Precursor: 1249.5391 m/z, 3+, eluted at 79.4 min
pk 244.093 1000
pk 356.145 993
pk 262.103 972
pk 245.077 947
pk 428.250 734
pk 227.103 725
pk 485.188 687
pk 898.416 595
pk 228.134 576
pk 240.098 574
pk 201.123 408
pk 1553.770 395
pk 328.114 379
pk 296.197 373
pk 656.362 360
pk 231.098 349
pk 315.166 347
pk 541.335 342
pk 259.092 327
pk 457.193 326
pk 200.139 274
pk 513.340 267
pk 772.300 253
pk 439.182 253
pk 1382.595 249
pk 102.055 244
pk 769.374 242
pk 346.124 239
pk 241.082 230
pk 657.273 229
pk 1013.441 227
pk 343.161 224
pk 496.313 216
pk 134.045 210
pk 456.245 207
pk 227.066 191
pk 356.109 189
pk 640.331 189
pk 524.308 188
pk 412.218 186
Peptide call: LSLNIDPDAKVEEEPEEEPEETAEDTTEDTEQD
Confidence in the match: low
Measured neutral mass: 3745.595 Da
Ion assignments: y1 (134.05), y2 (262.10), b2 (201.12), b4 (428.25), b5 (541.34), b6 (656.36), b14 (1553.77), y2-H2O (244.09), y2-NH3 (245.08), b3-H2O (296.20), b5-NH3 (524.31), a5 (513.34), int. SLN (315.17), int. DPD (328.11), int. NID (343.16), int. EDT (346.12), int. EEP (356.15), int. PDAK (412.22), int. LNID (456.25), int. PEET (457.19), int. EEEP (485.19), int. PDAKVE (640.33), int. PEETAE (657.27), E immonium (102.06)

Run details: Sampled organism(s): Homo sapiens. Recorded for this sample: material: T lymphocyte nuclei; silac mix: resting vs IL-2 stimulated 5 min. These are HCD spectra.